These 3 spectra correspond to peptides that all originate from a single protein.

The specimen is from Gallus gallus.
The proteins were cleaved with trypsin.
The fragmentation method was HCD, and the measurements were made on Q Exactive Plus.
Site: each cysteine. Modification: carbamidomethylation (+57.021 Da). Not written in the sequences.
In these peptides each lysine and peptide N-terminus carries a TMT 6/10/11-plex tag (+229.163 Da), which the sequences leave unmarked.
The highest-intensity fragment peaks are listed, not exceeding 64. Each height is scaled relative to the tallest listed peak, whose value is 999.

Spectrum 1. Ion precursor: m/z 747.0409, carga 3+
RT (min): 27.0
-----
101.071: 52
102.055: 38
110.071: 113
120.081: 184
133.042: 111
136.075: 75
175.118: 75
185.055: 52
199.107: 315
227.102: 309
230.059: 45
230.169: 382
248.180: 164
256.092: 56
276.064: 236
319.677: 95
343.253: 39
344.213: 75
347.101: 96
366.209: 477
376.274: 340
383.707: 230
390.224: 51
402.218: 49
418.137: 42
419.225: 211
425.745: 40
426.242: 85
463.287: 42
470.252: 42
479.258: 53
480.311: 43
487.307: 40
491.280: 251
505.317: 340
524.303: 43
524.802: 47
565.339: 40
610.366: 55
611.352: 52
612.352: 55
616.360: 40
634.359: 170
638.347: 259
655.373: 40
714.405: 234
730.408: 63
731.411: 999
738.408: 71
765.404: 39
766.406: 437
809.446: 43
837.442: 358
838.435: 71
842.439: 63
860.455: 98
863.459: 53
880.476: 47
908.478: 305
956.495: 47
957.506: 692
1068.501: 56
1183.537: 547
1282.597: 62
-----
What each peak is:
  376.274 y1
  505.317 y2
  634.359 y3
  731.411 y4
  366.209 y4^2+
  860.455 y5
  957.506 y6
  479.258 y6^2+
  344.213 b1
  491.280 b2
  638.347 b3
  766.406 b4
  837.442 b5
  908.478 b6
  1068.501 b7
  1183.537 b8
  1282.597 b9
  487.307 y2-H2O
  842.439 y5-H2O
  470.252 y6-H2O^2+
  463.287 a2
  738.408 a4
  809.446 a5
  199.107 internal-PE-CO
  227.102 internal-PE
  276.064 internal-CD
  347.101 internal-ACD
  418.137 internal-AACD
  101.071 immonium Q
  102.055 immonium E
  120.081 immonium F
  133.042 immonium C(cam)
  230.169 whole tag
Suggested sequence: NFFQAACDVPEPEEK
ID confidence: very high, 99%

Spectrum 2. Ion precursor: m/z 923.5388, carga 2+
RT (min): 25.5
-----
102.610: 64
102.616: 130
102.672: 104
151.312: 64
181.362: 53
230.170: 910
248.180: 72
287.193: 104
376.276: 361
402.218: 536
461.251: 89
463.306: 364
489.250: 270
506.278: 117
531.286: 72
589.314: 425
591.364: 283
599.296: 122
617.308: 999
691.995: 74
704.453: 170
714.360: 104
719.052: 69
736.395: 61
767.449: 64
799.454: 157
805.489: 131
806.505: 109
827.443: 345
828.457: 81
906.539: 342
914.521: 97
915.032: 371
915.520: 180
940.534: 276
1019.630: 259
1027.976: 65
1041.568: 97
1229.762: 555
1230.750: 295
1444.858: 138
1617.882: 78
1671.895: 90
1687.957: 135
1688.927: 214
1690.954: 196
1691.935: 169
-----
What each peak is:
  376.276 y1
  463.306 y2
  591.364 y3
  704.453 y4
  805.489 y5
  906.539 y6
  1019.630 y7
  1229.762 y9
  1444.858 y11
  287.193 b1
  402.218 b2
  489.250 b3
  617.308 b4
  714.360 b5
  827.443 b6
  940.534 b7
  1041.568 b8
  599.296 b4-H2O
  461.251 a3
  589.314 a4
  799.454 a6
  914.521 precursor-H2O^2+
  915.032 precursor-NH3^2+
  230.170 whole tag
Suggested sequence: GDSQPILTTLQSK
ID confidence: very high, 99%

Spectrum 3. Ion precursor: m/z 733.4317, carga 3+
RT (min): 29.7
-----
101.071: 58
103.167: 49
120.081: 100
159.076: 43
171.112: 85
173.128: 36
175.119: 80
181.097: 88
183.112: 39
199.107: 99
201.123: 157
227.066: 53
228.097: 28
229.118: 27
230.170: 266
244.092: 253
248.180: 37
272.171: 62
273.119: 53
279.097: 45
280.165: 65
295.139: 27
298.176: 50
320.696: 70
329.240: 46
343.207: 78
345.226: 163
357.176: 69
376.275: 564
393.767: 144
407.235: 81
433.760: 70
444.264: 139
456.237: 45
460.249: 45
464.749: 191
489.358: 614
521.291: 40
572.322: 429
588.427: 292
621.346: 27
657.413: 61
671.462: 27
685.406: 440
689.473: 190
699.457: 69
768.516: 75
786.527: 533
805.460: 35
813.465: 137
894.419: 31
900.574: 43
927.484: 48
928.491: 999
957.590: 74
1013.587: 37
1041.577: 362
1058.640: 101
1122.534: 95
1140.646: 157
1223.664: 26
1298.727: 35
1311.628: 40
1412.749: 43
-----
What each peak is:
  376.275 y1
  489.358 y2
  588.427 y3
  689.473 y4
  786.527 y5
  393.767 y5^2+
  900.574 y6
  957.590 y7
  1058.640 y8
  329.240 b1
  444.264 b2
  572.322 b3
  685.406 b4
  813.465 b5
  928.491 b6
  1041.577 b7
  1140.646 b8
  1412.749 b11
  671.462 y4-H2O
  768.516 y5-H2O
  657.413 a4
  1013.587 a7
  159.076 internal-TG
  171.112 internal-PT-CO
  173.128 internal-VT-CO
  181.097 internal-PT-H2O
  183.112 internal-VT-H2O
  199.107 internal-PT
  201.123 internal-VT
  229.118 internal-DI
  244.092 internal-DQ
  273.119 internal-TGN
  280.165 internal-PTV-H2O
  298.176 internal-PTV
  357.176 internal-DQI
  101.071 immonium Q
  230.170 whole tag
Suggested sequence: VDQIQDIVTGNPTVIK
ID confidence: very high, 99%

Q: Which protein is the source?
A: IQ motif containing GTPase activating protein 2 (IQGAP2, A0A8V0Y7K9).